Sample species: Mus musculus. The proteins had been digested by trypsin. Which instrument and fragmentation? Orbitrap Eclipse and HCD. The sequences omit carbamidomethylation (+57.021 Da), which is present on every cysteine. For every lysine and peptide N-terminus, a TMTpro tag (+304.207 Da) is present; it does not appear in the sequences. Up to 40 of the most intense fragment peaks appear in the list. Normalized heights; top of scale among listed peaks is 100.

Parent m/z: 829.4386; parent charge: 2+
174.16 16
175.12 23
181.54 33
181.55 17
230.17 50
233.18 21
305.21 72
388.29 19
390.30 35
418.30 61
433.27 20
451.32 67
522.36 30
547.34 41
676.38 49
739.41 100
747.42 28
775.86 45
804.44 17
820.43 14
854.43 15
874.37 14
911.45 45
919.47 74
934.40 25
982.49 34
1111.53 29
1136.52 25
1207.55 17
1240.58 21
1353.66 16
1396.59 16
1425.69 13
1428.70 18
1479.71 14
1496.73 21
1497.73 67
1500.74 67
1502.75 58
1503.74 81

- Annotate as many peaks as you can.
  305.21 [whole tag] | 390.30 [a1] | 418.30 [b1] | 451.32 [y1] | 522.36 [y2] | 547.34 [b2] | 676.38 [b3] | 739.41 [y4] | 747.42 [b4] | 804.44 [b5] | 820.43 [precursor-H2O^2+] | 854.43 [y5] | 911.45 [y6] | 919.47 [b6] | 982.49 [y7] | 1111.53 [y8] | 1136.52 [b8] | 1207.55 [b9] | 1240.58 [y9]

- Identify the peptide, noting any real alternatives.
  LEEAGDGCAK - very high

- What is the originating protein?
  Isoform 2 of Alpha-adducin (Add1, Q9QYC0-2), residues 618 to 627 (other genes whose proteins hold it: 1).

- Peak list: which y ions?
  y1, y2, y4, y5, y6, y7, y8 and y9.

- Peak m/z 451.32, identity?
  You are looking at y1 at m/z 451.32, which corresponds to the last residue (K), charge 1+.

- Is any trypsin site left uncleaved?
  It has none.